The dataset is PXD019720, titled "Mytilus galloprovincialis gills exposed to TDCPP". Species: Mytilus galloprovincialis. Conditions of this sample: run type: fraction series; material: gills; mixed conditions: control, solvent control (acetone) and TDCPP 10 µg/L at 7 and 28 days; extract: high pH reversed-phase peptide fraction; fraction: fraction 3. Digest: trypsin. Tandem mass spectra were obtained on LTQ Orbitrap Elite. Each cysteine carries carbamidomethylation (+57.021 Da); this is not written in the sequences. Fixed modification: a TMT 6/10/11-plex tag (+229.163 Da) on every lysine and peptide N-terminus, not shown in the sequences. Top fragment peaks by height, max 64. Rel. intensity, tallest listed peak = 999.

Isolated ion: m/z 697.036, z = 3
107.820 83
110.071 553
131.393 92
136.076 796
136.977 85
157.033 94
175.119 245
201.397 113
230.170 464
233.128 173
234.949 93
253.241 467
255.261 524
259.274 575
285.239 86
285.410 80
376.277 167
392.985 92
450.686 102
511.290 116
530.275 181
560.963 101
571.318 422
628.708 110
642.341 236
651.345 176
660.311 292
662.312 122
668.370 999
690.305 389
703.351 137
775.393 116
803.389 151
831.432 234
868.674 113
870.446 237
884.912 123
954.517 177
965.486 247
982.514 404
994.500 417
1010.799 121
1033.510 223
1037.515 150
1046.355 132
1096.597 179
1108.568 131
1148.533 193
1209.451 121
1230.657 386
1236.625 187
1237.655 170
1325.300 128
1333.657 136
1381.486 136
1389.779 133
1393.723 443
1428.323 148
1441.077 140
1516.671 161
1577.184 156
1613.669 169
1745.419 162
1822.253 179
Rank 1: RSEGPPELYYPPGLER
Match probability: 99%
Runners-up: none
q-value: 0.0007; Source protein: Leucine-rich repeat-containing protein 72 (MGAL_10B073363, A0A8B6E383); Species: Mytilus galloprovincialis; Order taken from the database: R1-P6, P12-E15
Assignments: Imm-Y (136.08), y1 (175.12), intact tag (230.17), y5 (571.32), b4-NH3 (642.34), y6-NH3 (651.35), y6 (668.37), y7 (831.43), a7 (954.52), b7-NH3 (965.49), b7 (982.51), y8 (994.50), y10 (1236.63)